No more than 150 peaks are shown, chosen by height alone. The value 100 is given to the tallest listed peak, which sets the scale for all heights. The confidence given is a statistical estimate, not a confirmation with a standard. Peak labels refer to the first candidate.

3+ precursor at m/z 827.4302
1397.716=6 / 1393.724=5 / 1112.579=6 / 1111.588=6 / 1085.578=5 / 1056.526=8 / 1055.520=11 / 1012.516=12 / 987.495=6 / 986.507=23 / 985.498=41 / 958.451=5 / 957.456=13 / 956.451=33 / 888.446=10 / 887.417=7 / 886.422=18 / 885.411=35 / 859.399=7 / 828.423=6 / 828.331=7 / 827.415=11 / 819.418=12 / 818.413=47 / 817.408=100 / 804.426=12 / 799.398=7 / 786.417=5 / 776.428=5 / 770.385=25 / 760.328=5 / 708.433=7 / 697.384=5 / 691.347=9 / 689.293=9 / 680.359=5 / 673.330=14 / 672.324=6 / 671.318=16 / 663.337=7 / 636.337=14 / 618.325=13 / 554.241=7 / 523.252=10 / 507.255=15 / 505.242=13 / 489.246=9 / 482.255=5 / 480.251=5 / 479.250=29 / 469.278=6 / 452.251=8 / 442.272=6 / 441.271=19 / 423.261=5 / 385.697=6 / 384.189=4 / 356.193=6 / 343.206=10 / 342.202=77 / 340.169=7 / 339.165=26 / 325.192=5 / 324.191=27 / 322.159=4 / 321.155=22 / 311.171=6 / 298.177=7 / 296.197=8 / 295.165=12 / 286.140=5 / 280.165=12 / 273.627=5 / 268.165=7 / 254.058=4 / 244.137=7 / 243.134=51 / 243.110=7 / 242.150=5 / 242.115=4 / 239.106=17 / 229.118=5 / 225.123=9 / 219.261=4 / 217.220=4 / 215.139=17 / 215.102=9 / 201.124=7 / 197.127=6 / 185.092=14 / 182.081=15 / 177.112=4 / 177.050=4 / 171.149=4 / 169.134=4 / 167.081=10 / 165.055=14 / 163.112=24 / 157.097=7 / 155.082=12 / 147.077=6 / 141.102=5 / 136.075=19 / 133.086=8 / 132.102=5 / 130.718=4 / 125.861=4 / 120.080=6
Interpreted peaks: 182.081: y1+, 295.165: y2+, 479.250: y4+, 663.337: y6+, 817.408: y8+, 888.446: y9+, 985.498: y10+, 243.134: b2+, 342.202: b3+, 441.271: b4+, 708.433: b7+, 1012.516: b10+, 1111.588: b11+, 799.398: y8-H2O+, 225.123: b2-H2O+, 324.191: b3-H2O+, 423.261: b4-H2O+, 215.139: a2+, 155.082: PG internal, 157.097: PS-CO internal, 167.081: PS-H2O internal, 169.134: VP-CO internal, 185.092: PS internal, 197.127: VP internal, 201.124: SL internal, 215.102: VD internal, 242.115: GPS internal, 268.165: PVA internal, 280.165: PSL-H2O internal, 286.140: VDA internal, 296.197: VVP internal, 298.177: PSL internal, 339.165: PGPS internal, 507.255: PAPGPS internal, 523.252: PGPSPS internal, 136.075: imm Y, 244.137: b2+ M+1, 325.192: b3-H2O+ M+1, 340.169: PGPS internal M+1, 343.206: b3+ M+1, 442.272: b4+ M+1, 480.251: y4+ M+1, 818.413: y8+ M+1, 819.418: y8+ M+2, 986.507: y10+ M+1
ID: ELVVPVAGSC(+57.02)VVDAVPAPGPSPSLY
Match confidence: 0.99
Chemical formula: C112H178N26O35S; Error: +0.8 ppm; Explained intensity: 57%; Backbone bonds with an ion: 13 of 24; Protein: Ephrin type-B receptor 4 (EPHB4, P54760); Protein positions: 214-238; Residues the ladder does not order: E1-L2, P5-A7, G8-C10, V12-V15, P18-G19, P20-S21, P22-S23

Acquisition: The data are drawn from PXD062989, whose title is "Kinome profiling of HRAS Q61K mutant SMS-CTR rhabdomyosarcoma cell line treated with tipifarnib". The sample was obtained from Homo sapiens. The sample: strain: SMS-CTR; material: rhabdomyosarcoma cell line; genotype: HRAS Q61K mutant; extract: multiplexed kinase inhibitor bead enrichment. Enzymatic digestion was performed using trypsin. Note that the data were acquired on Q Exactive HF with HCD fragmentation.